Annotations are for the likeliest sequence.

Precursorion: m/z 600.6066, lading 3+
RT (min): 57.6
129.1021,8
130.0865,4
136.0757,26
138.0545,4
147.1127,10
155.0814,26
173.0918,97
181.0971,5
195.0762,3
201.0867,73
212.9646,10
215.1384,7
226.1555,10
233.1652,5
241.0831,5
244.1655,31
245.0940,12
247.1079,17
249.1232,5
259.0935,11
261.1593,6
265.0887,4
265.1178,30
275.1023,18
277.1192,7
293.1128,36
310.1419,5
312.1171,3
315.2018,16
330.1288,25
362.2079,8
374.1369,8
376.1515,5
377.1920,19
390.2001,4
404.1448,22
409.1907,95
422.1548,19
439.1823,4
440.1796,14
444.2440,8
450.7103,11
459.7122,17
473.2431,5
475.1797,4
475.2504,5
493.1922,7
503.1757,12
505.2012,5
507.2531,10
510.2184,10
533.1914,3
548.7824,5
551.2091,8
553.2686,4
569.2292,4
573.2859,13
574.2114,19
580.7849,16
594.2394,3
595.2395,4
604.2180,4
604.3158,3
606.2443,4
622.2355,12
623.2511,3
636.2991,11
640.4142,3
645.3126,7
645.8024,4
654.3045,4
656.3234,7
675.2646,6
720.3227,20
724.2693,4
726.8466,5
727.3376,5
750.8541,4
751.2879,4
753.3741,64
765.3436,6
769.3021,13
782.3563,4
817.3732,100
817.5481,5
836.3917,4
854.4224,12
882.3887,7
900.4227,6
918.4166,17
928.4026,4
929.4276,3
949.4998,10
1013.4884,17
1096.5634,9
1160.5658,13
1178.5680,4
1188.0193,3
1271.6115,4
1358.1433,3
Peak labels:
- y1, 147.11
- y2, 244.17
- y3, 315.20
- y4, 444.24
- y5, 573.29
- y6, 720.32
- y7, 817.37
- y7^2+, 409.19
- y8, 918.42
- y8^2+, 459.71
- y10, 1178.57
- b2, 201.09
- b3, 330.13
- b4, 493.19
- b5, 622.24
- b6, 769.30
- b7, 882.39
- y1-H2O, 129.10
- y1-NH3, 130.09
- y2-H2O, 226.16
- y6-CH4SO, 656.32
- y7-CH4SO, 753.37
- y7-CH4SO^2+, 377.19
- y8-CH4SO, 854.42
- y8-H2O^2+, 450.71
- y9-H2O, 1013.49
- y9-H2O^2+, 507.25
- y10-H2O, 1160.57
- y10-H2O^2+, 580.78
- y11-H2O^2+, 645.31
- y11-NH3^2+, 645.80
- b3-H2O, 312.12
- b4-H2O, 475.18
- b5-H2O, 604.22
- b6-H2O, 751.29
- a2, 173.09
- a5, 594.24
- LT internal, 215.14
- FL-CO internal, 233.17
- EE-H2O internal, 241.08
- PM(+15.99) internal, 245.09
- EF-CO internal, 249.12
- EE internal, 259.09
- FL internal, 261.16
- EY-CO internal, 265.12
- EY-H2O internal, 275.10
- EF internal, 277.12
- EY internal, 293.11
- FLT internal, 362.21
- PM(+15.99)E internal, 374.14
- EFL internal, 390.20
- EEY-H2O internal, 404.14
- EEY internal, 422.15
- YEF internal, 440.18
- PM(+15.99)EE internal, 503.18
- YEFL internal, 553.27
- Y immonium, 136.08
Top candidate: AEEYEFLTPM(+15.99)EEAPK
ID confidence: confident, 99%
Modified residues: oxidation on M10
Precursor error: +0.5 ppm
Explained intensity: 80%
Neutral mass: 1798.798 Da
Stretches of unproven order: A1-E2

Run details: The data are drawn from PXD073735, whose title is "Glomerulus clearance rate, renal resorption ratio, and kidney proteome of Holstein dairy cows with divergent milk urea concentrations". Sample organism: Bos taurus. The enzyme used for digestion was trypsin. The spectra were recorded on Q Exactive HF.